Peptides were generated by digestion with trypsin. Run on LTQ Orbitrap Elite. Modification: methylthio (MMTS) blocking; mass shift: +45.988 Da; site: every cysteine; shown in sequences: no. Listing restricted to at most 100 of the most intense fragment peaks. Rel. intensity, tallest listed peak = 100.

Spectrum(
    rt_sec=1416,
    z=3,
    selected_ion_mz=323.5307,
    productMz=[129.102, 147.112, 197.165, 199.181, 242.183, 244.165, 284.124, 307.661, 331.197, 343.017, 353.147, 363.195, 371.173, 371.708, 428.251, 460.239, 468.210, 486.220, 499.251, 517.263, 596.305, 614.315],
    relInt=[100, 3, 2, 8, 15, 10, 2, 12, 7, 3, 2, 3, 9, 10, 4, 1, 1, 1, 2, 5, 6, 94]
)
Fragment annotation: y1-H2O = 129.102 | y1 = 147.112 | b2 = 242.183 | y6++ = 307.661 | int PPSDA = 468.210 | y5-H2O = 499.251 | y5 = 517.263 | y6-H2O = 596.305 | y6 = 614.315
Putative IDs:
- KIIPPSDAK (very high, 99%)
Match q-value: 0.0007